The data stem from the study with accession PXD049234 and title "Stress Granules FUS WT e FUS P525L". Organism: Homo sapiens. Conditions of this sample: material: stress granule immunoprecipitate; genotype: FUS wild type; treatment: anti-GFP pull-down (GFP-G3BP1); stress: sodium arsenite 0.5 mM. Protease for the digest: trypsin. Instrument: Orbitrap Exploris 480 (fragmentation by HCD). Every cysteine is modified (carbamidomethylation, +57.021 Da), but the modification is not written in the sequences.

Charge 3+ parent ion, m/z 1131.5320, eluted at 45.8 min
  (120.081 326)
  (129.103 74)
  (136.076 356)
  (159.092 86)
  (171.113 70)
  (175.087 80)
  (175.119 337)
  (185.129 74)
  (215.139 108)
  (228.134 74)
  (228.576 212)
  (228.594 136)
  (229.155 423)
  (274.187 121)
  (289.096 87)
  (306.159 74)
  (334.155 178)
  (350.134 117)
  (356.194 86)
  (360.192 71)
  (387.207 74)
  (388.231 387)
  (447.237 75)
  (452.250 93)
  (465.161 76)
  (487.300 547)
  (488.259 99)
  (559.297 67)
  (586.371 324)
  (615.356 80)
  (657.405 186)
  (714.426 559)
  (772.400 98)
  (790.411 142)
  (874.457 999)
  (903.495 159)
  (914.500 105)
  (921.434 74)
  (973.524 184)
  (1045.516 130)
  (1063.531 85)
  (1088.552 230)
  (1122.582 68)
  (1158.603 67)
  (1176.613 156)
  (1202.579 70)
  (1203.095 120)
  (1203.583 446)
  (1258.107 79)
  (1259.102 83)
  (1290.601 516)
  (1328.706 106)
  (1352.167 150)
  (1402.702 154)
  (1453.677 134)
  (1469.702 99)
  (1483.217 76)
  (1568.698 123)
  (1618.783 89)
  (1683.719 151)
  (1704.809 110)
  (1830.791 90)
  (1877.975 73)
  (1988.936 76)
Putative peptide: FWLETLLCLIGESFDDYSDDVCGAVVNVR
P(correct): 99%
PTMs: only the fixed ones
Molecular formula: C151H226N36O49S2
Calculated monoisotopic mass: 3391.5741 Da
Mass error: +0.0 ppm
Matched intensity: 73%
Bonds covered: 22 of 28
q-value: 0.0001
Source protein: Eukaryotic translation initiation factor 4E (EIF4E, P06730)
Protein positions: 129-157
Protein's organism: Homo sapiens
Observed mass: 3391.574 Da
Order not fixed by the main ion series: F1-W2, E4-L6, I10-S13
Matched peaks: 120.081 is Imm-F; 136.076 is Imm-Y; 159.092 is Imm-W; 171.113 is internal-IG; 175.119 is y1; 215.139 is internal-TL; 228.134 is internal-GAV; 274.187 is y2; 289.096 is internal-CGA; 306.159 is a2; 334.155 is b2; 350.134 is internal-SFD; 387.207 is internal-LLC; 388.231 is y3; 447.237 is b3; 465.161 is internal-SFDD; 487.300 is y4; 586.371 is y5; 657.405 is y6; 714.426 is y7; 772.400 is b6-H2O; 790.411 is b6; 874.457 is y8; 903.495 is b7; 973.524 is y9; 1045.516 is b8-H2O; 1063.531 is b8; 1088.552 is y10; 1158.603 is b9-H2O; 1176.613 is b9; 1203.583 is y11; 1290.601 is y12; 1328.706 is b11-H2O; 1453.677 is y13; 1568.698 is y14; 1683.719 is y15; 1830.791 is y16